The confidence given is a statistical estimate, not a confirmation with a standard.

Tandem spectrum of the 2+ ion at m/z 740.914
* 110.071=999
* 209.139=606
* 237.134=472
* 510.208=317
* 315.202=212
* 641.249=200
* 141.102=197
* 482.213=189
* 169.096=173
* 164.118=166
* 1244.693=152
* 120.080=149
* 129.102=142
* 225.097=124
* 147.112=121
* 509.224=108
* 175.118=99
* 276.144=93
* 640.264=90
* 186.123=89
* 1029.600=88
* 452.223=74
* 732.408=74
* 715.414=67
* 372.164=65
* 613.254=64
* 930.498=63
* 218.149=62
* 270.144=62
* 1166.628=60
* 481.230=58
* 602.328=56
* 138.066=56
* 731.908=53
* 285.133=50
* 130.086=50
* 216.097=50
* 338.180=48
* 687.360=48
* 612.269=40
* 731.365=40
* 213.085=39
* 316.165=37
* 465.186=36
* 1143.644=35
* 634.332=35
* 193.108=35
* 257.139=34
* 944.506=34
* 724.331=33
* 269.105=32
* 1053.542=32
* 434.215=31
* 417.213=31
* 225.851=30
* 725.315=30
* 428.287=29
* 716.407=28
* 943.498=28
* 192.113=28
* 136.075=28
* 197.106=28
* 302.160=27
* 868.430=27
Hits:
#1 HVTNPAFTK(+57.02)LPAK, 90%
Mods: carbamidomethylation on K9
Chemical formula: C68H109N19O18
Calculated monoisotopic mass: 1479.8198 Da
Intensity explained: 62%
Backbone bonds with an ion: 8 of 12
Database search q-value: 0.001
Protein: SWI/SNF complex subunit SMARCC1 (SMARCC1, Q92922)
Observed mass: 1479.813 Da
Residues the ladder does not order: H1-V2, P5-T8
Peak identities: 110.07 [imm H] | 120.08 [imm F] | 129.10 [y1-18] | 130.09 [y1-17] | 141.10 [PA-28 internal] | 147.11 [y1] | 169.10 [PA internal] | 209.14 [a2] | 216.10 [TN internal] | 218.15 [y2] | 237.13 [b2] | 315.20 [y3] | 316.17 [PAF internal] | 338.18 [b3] | 417.21 [PAFT internal] | 428.29 [y4] | 434.22 [b4-18] | 452.22 [b4] | 602.33 [PAFTK(+57.02) internal] | 715.41 [PAFTK(+57.02)L internal] | 731.91 [parent-18^2+] | 732.41 [parent-17^2+] | 868.43 [b8] | 1029.60 [y9] | 1053.54 [b9] | 1143.64 [y10] | 1166.63 [b10] | 1244.69 [y11]

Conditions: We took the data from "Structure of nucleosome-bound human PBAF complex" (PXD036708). Biological source: Homo sapiens. Recorded for this sample: strain: Expi293F; material: purified recombinant PBAF complex bound to acetylated nucleosome; treatment: DSS cross-linking with ADP-BeF3. The sample was digested using trypsin. Fragmentation was carried out by HCD, with Q Exactive as the instrument.